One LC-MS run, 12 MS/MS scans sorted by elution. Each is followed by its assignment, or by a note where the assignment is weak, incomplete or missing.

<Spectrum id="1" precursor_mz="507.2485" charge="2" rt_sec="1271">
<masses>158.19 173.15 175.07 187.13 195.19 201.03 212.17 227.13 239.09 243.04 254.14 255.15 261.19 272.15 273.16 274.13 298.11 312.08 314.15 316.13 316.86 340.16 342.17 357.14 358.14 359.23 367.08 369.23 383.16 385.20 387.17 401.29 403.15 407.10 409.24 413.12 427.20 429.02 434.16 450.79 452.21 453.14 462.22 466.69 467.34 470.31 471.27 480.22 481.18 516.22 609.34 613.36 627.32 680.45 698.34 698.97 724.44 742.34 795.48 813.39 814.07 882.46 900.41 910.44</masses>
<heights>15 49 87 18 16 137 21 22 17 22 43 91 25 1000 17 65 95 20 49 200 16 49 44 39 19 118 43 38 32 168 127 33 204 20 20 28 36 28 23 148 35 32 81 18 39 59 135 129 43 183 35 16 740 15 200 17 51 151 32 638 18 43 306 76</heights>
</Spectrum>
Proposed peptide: ISN[+0.9840]AEPEPR (confidence 0.99)
Molecular formula: C42H68N12O17
Observed mass: 1012.482 Da
Peak annotations:
173.15,a(2)
175.07,y(1)
201.03,b(2)
254.14,y(2)-H2O
255.15,y(2)-NH3
272.15,y(2)
298.11,b(3)-H2O
314.15,y(5)^2
316.13,b(3)
359.23,a(4)
369.23,b(4)-H2O
383.16,y(3)-H2O
387.17,b(4)
401.29,y(3)
450.79,y(8)^2
480.22,y(4)-H2O
516.22,b(5)
609.34,y(5)-H2O
627.32,y(5)
698.34,y(6)
724.44,b(7)-H2O
742.34,b(7)
813.39,y(7)
882.46,y(8)-H2O
900.41,y(8)

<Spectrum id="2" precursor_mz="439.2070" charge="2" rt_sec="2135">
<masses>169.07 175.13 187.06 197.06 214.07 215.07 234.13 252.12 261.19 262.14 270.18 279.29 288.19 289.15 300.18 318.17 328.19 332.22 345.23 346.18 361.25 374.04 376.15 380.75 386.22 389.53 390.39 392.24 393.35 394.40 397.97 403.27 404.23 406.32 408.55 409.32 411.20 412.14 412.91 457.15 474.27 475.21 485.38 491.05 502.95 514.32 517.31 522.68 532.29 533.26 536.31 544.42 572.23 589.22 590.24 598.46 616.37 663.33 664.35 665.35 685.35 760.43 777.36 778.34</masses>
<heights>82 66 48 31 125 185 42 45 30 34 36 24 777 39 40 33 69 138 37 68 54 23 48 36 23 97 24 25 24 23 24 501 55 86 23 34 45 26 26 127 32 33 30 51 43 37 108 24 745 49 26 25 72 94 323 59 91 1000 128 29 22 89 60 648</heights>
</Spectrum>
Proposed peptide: VN[+0.9840]MEDLR (confidence 0.99)
Molecular formula: C35H60N10O14S
Observed mass: 876.399 Da
Peak annotations:
175.13,y(1)
187.06,a(2)
197.06,b(2)-H2O
215.07,b(2)
270.18,y(2)-H2O
288.19,y(2)
318.17,a(3)
328.19,b(3)-H2O
332.22,y(5)^2
346.18,b(3)
386.22,y(3)-NH3
403.27,y(3)
404.23,y(3)+i
457.15,b(4)-H2O
475.21,b(4)
514.32,y(4)-H2O
532.29,y(4)
533.26,y(4)+i
572.23,b(5)-H2O
590.24,b(5)
663.33,y(5)
664.35,y(5)+i
685.35,b(6)-H2O
760.43,y(6)-H2O
778.34,y(6)

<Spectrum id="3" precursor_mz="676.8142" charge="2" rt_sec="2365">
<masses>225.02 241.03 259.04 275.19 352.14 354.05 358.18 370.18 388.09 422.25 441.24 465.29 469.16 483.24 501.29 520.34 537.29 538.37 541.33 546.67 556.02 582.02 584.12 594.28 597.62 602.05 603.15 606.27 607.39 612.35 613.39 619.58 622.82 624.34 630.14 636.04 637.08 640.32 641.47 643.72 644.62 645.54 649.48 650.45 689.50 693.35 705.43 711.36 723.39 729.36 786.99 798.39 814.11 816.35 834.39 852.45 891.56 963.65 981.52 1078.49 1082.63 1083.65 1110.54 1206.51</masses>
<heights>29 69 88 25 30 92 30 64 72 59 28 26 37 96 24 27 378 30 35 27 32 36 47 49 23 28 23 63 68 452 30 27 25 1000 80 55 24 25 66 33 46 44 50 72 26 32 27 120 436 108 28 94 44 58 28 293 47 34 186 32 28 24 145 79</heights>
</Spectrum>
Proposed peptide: ELEEEVSN[+0.9840]FQK (confidence 0.98)
Molecular formula: C58H89N13O24
Observed mass: 1351.614 Da
Peak annotations:
275.19,y(2)
354.05,b(3)-H2O
422.25,y(3)
483.24,b(4)-H2O
501.29,b(4)
520.34,y(4)-NH3
537.29,y(4)
538.37,y(4)+i
606.27,y(5)-H2O
607.39,y(5)-NH3
612.35,y(10)^2
624.34,y(5)
705.43,y(6)-H2O
711.36,b(6)-H2O
723.39,y(6)
729.36,b(6)
798.39,b(7)-H2O
816.35,b(7)
834.39,y(7)-H2O
852.45,y(7)
981.52,y(8)
1078.49,b(9)
1110.54,y(9)
1206.51,b(10)

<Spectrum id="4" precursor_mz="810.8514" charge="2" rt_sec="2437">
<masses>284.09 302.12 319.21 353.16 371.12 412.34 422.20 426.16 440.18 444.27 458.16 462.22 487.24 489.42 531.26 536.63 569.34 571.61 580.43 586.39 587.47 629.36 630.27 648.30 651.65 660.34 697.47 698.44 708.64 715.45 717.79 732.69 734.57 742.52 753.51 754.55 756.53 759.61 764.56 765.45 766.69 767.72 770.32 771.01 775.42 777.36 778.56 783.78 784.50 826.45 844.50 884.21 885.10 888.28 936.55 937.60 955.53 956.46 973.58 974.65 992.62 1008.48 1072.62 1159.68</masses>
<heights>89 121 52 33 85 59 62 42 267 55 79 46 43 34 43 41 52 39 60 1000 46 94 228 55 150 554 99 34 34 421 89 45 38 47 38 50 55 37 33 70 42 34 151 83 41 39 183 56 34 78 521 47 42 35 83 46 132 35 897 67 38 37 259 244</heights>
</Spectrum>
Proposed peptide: [+27.9949]-SADC[+57.0215]SVEEEPWKR (confidence 0.80); or S[+27.9949]ADC[+57.0215]SVEEEPWKR (confidence 0.10)
Observed mass: 1619.688 Da
Peak annotations (best match):
284.09,b(3)-H2O
302.12,b(3)
444.27,b(4)-H2O
462.22,b(4)
489.42,y(3)
531.26,b(5)-H2O
569.34,y(4)-NH3
580.43,y(9)^2
586.39,y(4)
587.47,y(4)+i
630.27,b(6)-H2O
648.30,b(6)
660.34,y(10)^2
697.47,y(5)-H2O
715.45,y(5)
717.79,y(11)^2
753.51,y(12)^2
777.36,b(7)
826.45,y(6)-H2O
844.50,y(6)
888.28,b(8)-H2O
955.53,y(7)-H2O
973.58,y(7)
974.65,y(7)+i
1072.62,y(8)
1159.68,y(9)

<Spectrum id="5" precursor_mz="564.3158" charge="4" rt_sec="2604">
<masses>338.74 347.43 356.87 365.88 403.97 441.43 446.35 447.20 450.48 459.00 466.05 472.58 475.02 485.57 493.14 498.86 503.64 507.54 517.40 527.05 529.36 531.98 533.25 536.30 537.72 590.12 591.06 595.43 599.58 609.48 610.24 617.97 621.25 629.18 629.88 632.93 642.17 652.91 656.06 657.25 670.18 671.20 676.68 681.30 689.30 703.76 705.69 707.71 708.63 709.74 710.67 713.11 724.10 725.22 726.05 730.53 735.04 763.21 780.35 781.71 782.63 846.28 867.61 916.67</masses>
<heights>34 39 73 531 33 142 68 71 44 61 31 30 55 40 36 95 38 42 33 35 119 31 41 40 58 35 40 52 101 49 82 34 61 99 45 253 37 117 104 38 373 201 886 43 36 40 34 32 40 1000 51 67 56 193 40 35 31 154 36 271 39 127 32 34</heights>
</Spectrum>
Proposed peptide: KVAAGHE[-18.0106]LQPLAIVDQRPSSR (confidence 0.60)
Observed mass: 2253.234 Da
Peak annotations:
365.88,y(6)^2
446.35,y(4)
529.36,y(9)^2
599.58,b(12)^2
610.24,y(16)^3
629.18,y(17)^3
652.91,y(18)^3
656.06,b(13)^2
670.18,y(12)^2
676.68,y(19)^3
709.74,y(20)^3
730.53,y(6)
763.21,b(15)^2
781.71,y(14)-H2O^2
846.28,y(15)^2

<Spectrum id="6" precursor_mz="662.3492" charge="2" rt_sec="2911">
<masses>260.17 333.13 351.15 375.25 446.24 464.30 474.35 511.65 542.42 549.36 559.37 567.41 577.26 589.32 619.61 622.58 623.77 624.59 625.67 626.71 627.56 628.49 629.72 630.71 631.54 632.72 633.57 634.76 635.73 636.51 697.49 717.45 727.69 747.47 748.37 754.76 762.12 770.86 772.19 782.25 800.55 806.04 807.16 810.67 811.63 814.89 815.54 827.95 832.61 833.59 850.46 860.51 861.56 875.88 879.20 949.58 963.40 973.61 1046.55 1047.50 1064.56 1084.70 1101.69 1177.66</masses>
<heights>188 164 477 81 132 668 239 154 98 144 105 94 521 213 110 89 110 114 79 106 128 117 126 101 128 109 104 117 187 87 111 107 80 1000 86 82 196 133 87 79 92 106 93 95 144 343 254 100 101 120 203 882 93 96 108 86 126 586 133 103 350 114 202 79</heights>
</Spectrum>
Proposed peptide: [+27.9949]-GHQLLSADVDIK (confidence 0.85)
Molecular formula: C57H94N16O20
Observed mass: 1322.684 Da
Peak annotations:
260.17,y(2)
333.13,b(3)-H2O
351.15,b(3)
375.25,y(3)
446.24,b(4)-H2O
464.30,b(4)
474.35,y(4)
549.36,a(5)
559.37,b(5)-H2O
577.26,b(5)
589.32,y(5)
717.45,b(7)-H2O
747.47,y(7)
748.37,y(7)+i
850.46,b(8)
860.51,y(8)
861.56,y(8)+i
949.58,b(9)
973.61,y(9)
1046.55,b(10)-H2O
1064.56,b(10)
1101.69,y(10)
1177.66,b(11)

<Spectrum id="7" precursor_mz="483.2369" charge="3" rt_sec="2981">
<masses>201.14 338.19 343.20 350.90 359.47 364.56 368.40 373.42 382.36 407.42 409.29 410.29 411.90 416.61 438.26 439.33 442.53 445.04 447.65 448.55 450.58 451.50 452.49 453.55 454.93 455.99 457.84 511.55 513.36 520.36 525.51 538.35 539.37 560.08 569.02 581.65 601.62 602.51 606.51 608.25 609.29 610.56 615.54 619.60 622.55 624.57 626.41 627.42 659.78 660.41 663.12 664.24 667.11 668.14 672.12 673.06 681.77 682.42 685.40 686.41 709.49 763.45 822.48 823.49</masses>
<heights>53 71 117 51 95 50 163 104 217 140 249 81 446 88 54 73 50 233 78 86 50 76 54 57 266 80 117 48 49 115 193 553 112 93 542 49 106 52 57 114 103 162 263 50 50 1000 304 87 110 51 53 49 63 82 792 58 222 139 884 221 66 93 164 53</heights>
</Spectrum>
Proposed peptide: DIT[-18.0106]SNIHFEAYR (confidence 0.50); or D[-18.0106]ITSNIHFEAYR (confidence 0.20); or DITS[-18.0106]NIHFEAYR (confidence 0.15)
Observed mass: 1446.689 Da
Peak annotations (best match):
201.14,a(2)
338.19,y(2)
343.20,y(5)^2
373.42,b(7)-H2O^2
382.36,b(7)^2
409.29,y(3)
410.29,y(3)+i
411.90,y(6)^2
513.36,b(5)
520.36,b(9)^2 or y(4)-H2O
525.51,y(8)^2
538.35,y(4)
539.37,y(4)+i
569.02,y(9)^2
610.56,y(10)^2
626.41,b(6)
627.42,b(6)+i
667.11,y(11)^2
685.40,y(5)
686.41,y(5)+i
763.45,b(7)
822.48,y(6)
823.49,y(6)+i

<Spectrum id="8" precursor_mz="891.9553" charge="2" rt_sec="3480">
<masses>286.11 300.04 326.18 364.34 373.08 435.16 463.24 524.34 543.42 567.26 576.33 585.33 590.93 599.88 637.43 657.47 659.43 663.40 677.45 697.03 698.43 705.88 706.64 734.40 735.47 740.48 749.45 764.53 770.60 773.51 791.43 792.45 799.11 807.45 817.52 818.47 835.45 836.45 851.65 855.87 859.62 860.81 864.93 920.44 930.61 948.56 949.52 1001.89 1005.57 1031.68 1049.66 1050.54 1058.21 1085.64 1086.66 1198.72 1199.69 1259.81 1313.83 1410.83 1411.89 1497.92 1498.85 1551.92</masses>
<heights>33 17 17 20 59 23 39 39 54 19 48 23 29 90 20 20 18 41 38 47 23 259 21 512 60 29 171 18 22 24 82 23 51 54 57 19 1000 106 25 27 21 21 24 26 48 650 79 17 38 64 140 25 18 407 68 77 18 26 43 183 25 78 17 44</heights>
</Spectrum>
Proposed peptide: [+27.9949]-SAVSPDLHITPIYEGR (confidence 0.55); or S[+27.9949]AVSPDLHITPIYEGR (confidence 0.30)
Observed mass: 1781.896 Da
Peak annotations (best match):
286.11,b(3)
373.08,b(4)
524.34,y(4)
543.42,y(9)^2
567.26,b(6)-H2O
585.33,b(6)
590.93,y(10)-H2O^2
599.88,y(10)^2
637.43,y(5)
657.47,y(11)^2
698.43,b(7)
705.88,y(12)^2
734.40,y(6)
735.47,y(6)+i
740.48,y(13)-H2O^2
749.45,y(13)^2
799.11,y(14)^2
807.45,a(8)
835.45,y(7) or b(8)
948.56,y(8)
949.52,y(8)+i
1031.68,b(10)-H2O
1049.66,b(10)
1050.54,b(10)+i
1085.64,y(9)
1086.66,y(9)+i
1198.72,y(10)
1199.69,y(10)+i
1259.81,b(12)
1313.83,y(11)
1410.83,y(12)
1411.89,y(12)+i
1497.92,y(13)
1498.85,y(13)+i
1551.92,b(14)

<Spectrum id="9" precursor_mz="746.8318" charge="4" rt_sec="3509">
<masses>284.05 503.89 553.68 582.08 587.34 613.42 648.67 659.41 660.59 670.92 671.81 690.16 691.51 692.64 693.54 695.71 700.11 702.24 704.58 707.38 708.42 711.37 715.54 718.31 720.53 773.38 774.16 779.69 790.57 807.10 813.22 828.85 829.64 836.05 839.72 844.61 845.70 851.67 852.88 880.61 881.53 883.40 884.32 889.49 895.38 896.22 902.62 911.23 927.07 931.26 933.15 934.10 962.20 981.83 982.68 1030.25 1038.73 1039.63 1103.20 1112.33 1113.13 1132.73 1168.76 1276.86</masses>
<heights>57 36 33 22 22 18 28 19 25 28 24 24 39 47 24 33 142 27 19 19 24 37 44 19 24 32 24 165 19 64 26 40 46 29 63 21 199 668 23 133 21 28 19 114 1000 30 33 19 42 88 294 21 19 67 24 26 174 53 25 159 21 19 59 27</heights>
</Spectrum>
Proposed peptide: STLMNTLFN[+0.9840]TTFETEEASHHEEC[+57.0215]VR (confidence 0.55); or STLMN[+0.9840]TLFNTTFETEEASHHEEC[+57.0215]VR (confidence 0.10)
Observed mass: 2983.298 Da
Peak annotations (best match):
779.69,y(19)^3
807.10,y(13)^2
851.67,y(21)^3
880.61,y(14)^2
889.49,y(22)-H2O^3 or y(22)-NH3^3
895.38,y(22)^3
931.26,b(16)^2 or y(15)^2
933.15,y(23)^3
1038.73,y(17)^2
1112.33,y(18)^2

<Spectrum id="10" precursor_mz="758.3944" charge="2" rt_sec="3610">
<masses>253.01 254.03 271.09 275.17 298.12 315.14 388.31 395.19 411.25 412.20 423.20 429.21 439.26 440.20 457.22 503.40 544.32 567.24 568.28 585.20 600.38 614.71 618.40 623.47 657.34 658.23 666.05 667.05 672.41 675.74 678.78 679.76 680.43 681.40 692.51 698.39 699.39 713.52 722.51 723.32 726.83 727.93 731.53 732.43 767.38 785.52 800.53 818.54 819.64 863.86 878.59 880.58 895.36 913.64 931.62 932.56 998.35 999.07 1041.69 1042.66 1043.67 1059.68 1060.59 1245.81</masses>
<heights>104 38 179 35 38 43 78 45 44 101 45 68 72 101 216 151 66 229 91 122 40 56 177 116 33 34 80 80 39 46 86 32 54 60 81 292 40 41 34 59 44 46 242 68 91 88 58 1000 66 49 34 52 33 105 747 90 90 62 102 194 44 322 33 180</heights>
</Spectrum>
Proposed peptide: [+27.9949]-NQWQLSLDDLKK (confidence 0.70)
Observed mass: 1514.774 Da
Peak annotations:
253.01,b(2)-H2O
271.09,b(2)
275.17,y(2)
388.31,y(3)
429.21,a(3)
439.26,b(3)-H2O
440.20,b(3)-NH3
457.22,b(3)
503.40,y(4)
567.24,b(4)-H2O
585.20,b(4)
600.38,y(5)-H2O
618.40,y(5)
623.47,y(10)^2
680.43,b(5)-H2O
681.40,b(5)-NH3
698.39,b(5)
699.39,b(5)+i
713.52,y(6)-H2O
731.53,y(6)
732.43,y(6)+i
767.38,b(6)-H2O
785.52,b(6)
800.53,y(7)-H2O
818.54,y(7)
819.64,y(7)+i
880.58,b(7)-H2O
913.64,y(8)-H2O
931.62,y(8)
932.56,y(8)+i
1041.69,y(9)-H2O
1042.66,y(9)-NH3
1043.67,y(9)-NH3+i
1059.68,y(9)
1060.59,y(9)+i
1245.81,y(10)

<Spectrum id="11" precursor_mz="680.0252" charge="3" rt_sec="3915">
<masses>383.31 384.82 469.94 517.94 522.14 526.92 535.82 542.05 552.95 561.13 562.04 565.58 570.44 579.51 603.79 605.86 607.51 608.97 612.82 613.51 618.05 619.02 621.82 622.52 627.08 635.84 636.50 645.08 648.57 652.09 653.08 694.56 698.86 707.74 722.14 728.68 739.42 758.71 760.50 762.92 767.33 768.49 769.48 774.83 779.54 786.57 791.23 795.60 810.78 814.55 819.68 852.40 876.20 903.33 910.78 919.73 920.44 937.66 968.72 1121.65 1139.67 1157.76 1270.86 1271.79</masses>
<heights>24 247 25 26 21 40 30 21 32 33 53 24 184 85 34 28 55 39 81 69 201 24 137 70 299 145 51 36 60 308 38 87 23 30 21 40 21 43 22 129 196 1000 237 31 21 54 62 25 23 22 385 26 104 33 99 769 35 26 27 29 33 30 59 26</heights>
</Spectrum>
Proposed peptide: SLSLGGHVGFDSLPD[-18.0106]QLVSK (confidence 0.65); or SLSLGGHVGFDSLPDQLVS[-18.0106]K (confidence 0.15)
Observed mass: 2037.054 Da
Peak annotations (best match):
383.31,b(4)-H2O
384.82,y(7)^2
535.82,b(11)^2
570.44,b(12)-H2O^2
579.51,b(12)^2
627.08,b(13)-H2O^2
652.09,b(7)
653.08,b(7)+i
768.49,y(7)
769.48,y(7)+i
819.68,y(16)^2
876.20,y(17)^2
910.78,y(18)-H2O^2
919.73,y(18)^2
968.72,y(9)
1157.76,b(12)

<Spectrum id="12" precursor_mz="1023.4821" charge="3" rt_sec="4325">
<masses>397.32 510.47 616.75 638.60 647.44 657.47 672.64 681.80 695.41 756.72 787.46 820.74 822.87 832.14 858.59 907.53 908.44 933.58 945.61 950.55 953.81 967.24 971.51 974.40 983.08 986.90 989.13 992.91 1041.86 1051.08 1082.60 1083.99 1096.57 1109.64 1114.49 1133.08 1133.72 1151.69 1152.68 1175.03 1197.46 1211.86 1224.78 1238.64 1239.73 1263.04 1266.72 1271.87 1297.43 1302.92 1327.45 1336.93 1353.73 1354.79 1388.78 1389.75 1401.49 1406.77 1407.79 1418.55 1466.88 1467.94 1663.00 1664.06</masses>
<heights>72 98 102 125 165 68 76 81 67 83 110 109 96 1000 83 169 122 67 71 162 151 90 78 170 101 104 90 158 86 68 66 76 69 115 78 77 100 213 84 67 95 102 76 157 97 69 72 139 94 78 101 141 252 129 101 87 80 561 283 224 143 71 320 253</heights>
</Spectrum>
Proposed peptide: N[+0.9840]GELEQDYKNTLPVLDSDESYFLYSK (confidence 0.90)
Molecular formula: C137H202N30O50
Observed mass: 3067.424 Da
Peak annotations:
510.47,y(4)
647.44,b(11)^2
657.47,y(5)
787.46,b(7)
832.14,y(14)^2
858.59,b(15)^2
907.53,y(7)
908.44,y(7)+i
933.58,b(8)-NH3
950.55,b(8)
1051.08,y(18)-H2O^2
1151.69,y(9)
1152.68,y(9)+i
1238.64,y(10)
1239.73,y(10)+i
1336.93,b(23)^2
1353.73,y(11)
1354.79,y(11)+i
1388.78,b(12)-H2O
1406.77,b(12)
1407.79,b(12)+i
1418.55,b(24)^2
1466.88,y(12)
1467.94,y(12)+i
1663.00,y(14)
1664.06,y(14)+i

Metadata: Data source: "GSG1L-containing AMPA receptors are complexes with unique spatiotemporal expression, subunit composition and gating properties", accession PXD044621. organism=Rattus norvegicus. Conditions of this sample: material: brain membranes; extract: affinity purified protein complexes, in-gel tryptic digest. Enzymatic digestion was performed using trypsin. Instrument: LTQ Orbitrap Elite. MS2 resolution: low (0.5 m/z tolerance).